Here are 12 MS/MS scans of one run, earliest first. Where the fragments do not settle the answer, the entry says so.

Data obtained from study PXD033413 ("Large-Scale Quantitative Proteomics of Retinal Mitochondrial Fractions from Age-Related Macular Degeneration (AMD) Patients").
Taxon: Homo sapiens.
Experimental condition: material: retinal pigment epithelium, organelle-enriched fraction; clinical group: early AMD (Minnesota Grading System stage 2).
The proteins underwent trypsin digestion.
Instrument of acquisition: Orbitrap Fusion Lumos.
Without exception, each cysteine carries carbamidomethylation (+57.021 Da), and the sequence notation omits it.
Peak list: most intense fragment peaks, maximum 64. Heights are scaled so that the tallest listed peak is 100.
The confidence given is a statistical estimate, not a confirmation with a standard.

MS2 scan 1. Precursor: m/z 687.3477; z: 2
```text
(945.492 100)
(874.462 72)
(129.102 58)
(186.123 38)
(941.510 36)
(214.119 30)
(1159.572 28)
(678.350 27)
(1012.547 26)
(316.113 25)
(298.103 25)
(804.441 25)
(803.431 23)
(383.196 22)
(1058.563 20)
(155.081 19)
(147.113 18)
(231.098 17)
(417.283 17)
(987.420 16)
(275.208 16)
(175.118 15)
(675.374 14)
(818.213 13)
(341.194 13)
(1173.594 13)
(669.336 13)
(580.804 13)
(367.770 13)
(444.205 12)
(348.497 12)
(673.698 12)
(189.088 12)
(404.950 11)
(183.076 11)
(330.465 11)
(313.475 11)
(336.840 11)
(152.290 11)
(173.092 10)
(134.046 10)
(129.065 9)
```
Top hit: EADLAAQEEAAKK, probability 99%
Matched peaks: 129.102: y1-H2O; 147.113: y1; 173.092: a2; 183.076: b2-H2O; 275.208: y2; 298.103: b3-H2O; 316.113: b3; 417.283: y4; 675.374: y6; 678.350: p-H2O++; 803.431: y7; 874.462: y8; 945.492: y9; 1173.594: y11

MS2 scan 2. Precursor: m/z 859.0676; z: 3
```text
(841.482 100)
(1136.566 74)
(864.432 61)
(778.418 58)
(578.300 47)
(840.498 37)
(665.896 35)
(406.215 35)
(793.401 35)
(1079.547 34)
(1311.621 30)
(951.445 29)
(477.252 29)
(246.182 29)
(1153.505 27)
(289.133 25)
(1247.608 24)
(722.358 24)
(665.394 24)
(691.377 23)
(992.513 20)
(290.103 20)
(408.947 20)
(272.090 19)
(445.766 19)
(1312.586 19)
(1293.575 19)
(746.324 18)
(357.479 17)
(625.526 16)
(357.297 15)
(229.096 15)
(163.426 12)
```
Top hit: KGGSYTQAASSDSAQGSDVSLTACKV, probability 99%
Matched peaks: 246.182: y2; 289.133: b6-NH3++; 406.215: y3; 477.252: y4; 578.300: y5; 691.377: y6; 722.358: b7; 778.418: y7; 864.432: b9; 992.513: y9; 1079.547: y10; 1136.566: y11; 1153.505: b12; 1247.608: y12-NH3; 1293.575: b14-H2O

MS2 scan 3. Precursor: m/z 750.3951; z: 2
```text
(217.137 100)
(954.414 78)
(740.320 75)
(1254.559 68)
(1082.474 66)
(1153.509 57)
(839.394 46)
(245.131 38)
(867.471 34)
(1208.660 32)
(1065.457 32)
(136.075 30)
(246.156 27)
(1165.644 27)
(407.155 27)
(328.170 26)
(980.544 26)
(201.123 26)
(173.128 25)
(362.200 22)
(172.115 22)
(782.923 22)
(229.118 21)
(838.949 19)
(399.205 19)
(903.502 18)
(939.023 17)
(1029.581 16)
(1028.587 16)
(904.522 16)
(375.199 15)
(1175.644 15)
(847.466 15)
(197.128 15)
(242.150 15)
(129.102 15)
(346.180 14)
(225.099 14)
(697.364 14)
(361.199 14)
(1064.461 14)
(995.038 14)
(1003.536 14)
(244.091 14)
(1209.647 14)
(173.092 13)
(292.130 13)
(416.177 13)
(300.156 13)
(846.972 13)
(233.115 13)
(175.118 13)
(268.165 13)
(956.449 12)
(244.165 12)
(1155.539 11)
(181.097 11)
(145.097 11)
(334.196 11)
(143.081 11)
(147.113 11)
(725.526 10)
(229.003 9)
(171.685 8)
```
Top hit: YQDLLAVEHQGVK, probability 90%
Matched peaks: 129.102: y1-H2O; 136.075: imm(Y); 147.113: y1; 292.130: b2; 407.155: b3; 697.364: y6; 867.471: y8; 980.544: y9; 1208.660: y11
Likely interfering peptide: MLTAQDVSYDEAR [z=2] - 175.118: y1; 245.131: b2; 246.156: y2; 346.180: b3; 375.199: y3; 740.320: y6; 839.394: y7; 954.414: y8; 1082.474: y9; 1153.509: y10; 1254.559: y11

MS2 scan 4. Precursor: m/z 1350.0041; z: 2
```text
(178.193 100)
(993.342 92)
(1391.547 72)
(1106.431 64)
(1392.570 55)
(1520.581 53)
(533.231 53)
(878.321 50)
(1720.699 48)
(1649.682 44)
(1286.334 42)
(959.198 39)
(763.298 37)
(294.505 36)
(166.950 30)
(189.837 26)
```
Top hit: MESEGGADDSAEEGDLLDDDDNEDR, probability 90%
Matched peaks: 533.231: y4; 763.298: y6; 878.321: y7; 993.342: y8; 1106.431: y9; 1391.547: y12; 1520.581: y13; 1720.699: y15

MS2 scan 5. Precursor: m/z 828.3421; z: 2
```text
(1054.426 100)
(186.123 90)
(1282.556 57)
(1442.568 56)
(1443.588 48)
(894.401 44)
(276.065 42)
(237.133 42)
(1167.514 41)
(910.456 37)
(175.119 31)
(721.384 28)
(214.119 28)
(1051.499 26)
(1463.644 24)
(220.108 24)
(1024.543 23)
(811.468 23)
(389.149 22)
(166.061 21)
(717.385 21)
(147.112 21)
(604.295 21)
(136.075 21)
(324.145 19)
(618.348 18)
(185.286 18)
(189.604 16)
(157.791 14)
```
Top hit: NVCDICTDDLMGSR, probability 90%
Matched peaks: 175.119: y1; 186.123: a2; 214.119: b2; 276.065: int. CD; 389.149: int. CDI; 894.401: y8; 1054.426: y9; 1167.514: y10; 1282.556: y11; 1442.568: y12

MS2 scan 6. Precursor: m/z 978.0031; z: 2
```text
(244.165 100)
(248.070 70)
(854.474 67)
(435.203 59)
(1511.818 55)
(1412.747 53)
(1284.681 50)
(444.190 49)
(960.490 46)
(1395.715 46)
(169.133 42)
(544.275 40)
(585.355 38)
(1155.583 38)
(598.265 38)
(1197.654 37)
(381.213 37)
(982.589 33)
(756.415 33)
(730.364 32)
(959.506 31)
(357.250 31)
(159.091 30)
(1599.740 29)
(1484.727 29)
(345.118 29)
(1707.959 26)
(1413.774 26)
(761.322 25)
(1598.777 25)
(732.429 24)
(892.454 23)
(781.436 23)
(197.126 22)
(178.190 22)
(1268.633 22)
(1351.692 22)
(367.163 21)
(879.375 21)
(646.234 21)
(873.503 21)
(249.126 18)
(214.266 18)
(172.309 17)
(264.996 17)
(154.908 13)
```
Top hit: SCPVVQSSQHLFLDLPK, probability 99%
Matched peaks: 169.133: int. PV-CO; 197.126: int. PV; 244.165: y2; 248.070: b2; 345.118: b3; 357.250: y3; 444.190: b4; 585.355: y5; 732.429: y6; 756.415: y13++; 854.474: y15++; 982.589: y8; 1197.654: y10; 1284.681: y11; 1395.715: y12-NH3; 1412.747: y12; 1511.818: y13; 1598.777: b14; 1707.959: y15

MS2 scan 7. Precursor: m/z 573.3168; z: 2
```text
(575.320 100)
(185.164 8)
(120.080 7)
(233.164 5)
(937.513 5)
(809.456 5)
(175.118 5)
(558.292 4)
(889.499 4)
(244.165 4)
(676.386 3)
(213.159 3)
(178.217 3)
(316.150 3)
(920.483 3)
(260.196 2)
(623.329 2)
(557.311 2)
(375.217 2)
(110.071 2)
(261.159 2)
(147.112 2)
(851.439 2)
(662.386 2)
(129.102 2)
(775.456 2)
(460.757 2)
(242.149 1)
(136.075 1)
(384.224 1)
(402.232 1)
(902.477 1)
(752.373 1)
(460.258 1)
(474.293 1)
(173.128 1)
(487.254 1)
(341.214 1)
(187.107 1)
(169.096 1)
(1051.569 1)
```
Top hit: none found

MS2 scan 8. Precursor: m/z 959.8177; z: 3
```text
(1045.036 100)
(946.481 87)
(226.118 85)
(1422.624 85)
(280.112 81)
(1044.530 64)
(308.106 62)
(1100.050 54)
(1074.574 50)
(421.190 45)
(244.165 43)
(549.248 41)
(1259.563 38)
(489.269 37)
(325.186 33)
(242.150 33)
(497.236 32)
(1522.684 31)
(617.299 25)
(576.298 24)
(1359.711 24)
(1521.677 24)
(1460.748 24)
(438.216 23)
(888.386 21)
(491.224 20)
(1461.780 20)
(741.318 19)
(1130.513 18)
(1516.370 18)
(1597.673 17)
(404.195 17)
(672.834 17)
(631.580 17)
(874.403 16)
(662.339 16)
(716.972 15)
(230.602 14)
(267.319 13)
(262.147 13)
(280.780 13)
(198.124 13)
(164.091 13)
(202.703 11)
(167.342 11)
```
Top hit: CFLQLQPDNSTLTWVKPTTASPASSK, probability 90%
Matched peaks: 198.124: int. QP-CO; 226.118: int. QP; 242.150: int. LQ; 280.112: a2; 308.106: b2; 421.190: b3; 489.269: y5; 549.248: b4; 576.298: y6; 662.339: b5; 946.481: y10; 1044.530: y20++; 1045.036: y20++ 13C; 1074.574: y11; 1100.050: y21-NH3++; 1359.711: y13
Likely interfering peptide: GDPQVYEELFSYSCPK [z=2] - 244.165: y2; 404.195: y3; 491.224: y4; 497.236: b5; 741.318: y6; 888.386: y7; 1130.513: y9; 1259.563: y10; 1422.624: y11

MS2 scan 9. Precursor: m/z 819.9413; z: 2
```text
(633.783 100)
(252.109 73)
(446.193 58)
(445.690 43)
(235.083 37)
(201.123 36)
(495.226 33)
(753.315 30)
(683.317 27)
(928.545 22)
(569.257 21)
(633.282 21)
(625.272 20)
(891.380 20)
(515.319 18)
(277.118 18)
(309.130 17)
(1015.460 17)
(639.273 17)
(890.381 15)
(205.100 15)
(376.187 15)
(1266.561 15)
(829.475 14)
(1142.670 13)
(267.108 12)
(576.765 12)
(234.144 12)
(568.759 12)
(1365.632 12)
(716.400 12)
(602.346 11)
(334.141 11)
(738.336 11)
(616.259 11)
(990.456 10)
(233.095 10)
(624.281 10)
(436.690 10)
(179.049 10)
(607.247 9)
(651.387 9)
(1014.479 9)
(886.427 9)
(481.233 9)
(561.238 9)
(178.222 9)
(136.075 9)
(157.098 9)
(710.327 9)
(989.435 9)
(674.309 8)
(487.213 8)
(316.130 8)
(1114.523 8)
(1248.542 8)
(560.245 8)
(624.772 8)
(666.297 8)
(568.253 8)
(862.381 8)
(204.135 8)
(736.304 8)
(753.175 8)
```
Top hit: TMTYTIVLNSPLTGK, probability 90%
Matched peaks: 136.075: imm(Y); 204.135: y2; 205.100: a2; 233.095: b2; 316.130: b3-H2O; 334.141: b3; 515.319: y5; 602.346: y6; 716.400: y7; 829.475: y8; 928.545: y9; 1142.670: y11

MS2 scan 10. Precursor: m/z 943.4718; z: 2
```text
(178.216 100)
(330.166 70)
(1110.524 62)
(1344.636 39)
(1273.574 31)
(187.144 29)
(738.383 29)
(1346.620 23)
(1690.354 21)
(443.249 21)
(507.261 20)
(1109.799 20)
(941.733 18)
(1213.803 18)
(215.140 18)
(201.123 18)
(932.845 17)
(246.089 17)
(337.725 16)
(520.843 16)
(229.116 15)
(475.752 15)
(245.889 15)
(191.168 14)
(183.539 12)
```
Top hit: TIDLVAYGDINGFSAMAK, probability 90%
Matched peaks: 187.144: a2; 201.123: y2-NH3; 215.140: b2; 330.166: b3; 443.249: b4; 507.261: y5; 1110.524: y11; 1273.574: y12; 1344.636: y13

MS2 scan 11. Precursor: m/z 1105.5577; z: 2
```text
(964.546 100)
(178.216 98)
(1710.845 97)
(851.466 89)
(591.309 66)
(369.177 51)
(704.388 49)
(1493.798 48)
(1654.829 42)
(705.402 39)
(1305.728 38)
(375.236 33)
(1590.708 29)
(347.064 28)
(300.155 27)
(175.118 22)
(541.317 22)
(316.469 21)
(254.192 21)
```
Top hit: IADSIGCSTNNILFLTDVTR, probability 99%
Matched peaks: 175.118: y1; 300.155: b3; 369.177: b4-H2O; 375.236: y3; 591.309: y5; 704.388: y6; 851.466: y7; 964.546: y8; 1305.728: y11; 1493.798: y13; 1710.845: y15

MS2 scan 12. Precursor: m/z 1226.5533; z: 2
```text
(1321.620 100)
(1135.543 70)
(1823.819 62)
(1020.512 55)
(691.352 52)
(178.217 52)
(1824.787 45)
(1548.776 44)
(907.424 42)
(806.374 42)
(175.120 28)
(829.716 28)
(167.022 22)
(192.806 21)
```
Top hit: GQWGTVCDNLWDLTDASVVCR, probability 90%
Matched peaks: 175.120: y1; 691.352: y6; 806.374: y7; 907.424: y8; 1020.512: y9; 1135.543: y10; 1321.620: y11; 1548.776: y13; 1823.819: y15